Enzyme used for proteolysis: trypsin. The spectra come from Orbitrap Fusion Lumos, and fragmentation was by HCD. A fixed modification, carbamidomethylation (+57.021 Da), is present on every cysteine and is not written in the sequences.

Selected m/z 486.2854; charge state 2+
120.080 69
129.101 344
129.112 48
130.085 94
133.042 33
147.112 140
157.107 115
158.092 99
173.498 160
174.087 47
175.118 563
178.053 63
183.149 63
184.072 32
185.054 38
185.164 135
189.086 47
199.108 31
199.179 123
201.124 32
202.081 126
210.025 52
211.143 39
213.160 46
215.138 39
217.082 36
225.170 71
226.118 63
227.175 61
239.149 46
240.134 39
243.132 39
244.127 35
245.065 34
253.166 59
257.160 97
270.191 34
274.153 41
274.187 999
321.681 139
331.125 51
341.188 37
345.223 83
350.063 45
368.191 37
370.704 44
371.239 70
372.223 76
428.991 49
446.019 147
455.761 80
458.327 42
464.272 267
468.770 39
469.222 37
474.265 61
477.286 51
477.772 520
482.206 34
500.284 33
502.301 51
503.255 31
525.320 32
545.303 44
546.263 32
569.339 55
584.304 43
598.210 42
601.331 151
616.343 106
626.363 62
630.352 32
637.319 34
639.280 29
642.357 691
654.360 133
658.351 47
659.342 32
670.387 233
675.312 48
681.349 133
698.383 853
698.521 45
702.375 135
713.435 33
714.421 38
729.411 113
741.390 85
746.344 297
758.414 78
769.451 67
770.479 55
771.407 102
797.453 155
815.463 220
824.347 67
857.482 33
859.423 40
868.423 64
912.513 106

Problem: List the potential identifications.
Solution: RLTPTEVR
P(correct): 99%
Also possible: none

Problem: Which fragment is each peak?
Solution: 129.112 (a1+), 157.107 (y1-H2O+), 158.092 (y1-NH3+), 175.118 (y1+), 199.108 (internal TP), 215.138 (internal LT), 244.127 (y4-NH3++), 253.166 (b2-NH3+), 257.160 (y2-NH3+), 270.191 (b2+), 274.187 (y2+), 371.239 (b3+), 477.286 (precursor-H2O++), 477.772 (precursor-NH3++), 569.339 (b5+), 584.304 (y5-NH3+), 601.331 (y5+), 670.387 (a6+), 681.349 (b6-NH3+), 698.383 (b6+), 702.375 (y6+), 769.451 (a7+), 797.453 (b7+), 815.463 (y7+)

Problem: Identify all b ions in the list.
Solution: b2, b3, b5, b6 and b7.

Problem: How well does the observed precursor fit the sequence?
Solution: Calc. m/z 486.2853, error +0.3 ppm.

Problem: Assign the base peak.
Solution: m/z 274.187 is identified as y2+, representing the last 2 residues (VR), charge 1+.

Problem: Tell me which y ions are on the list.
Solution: y1, y2, y5, y6 and y7.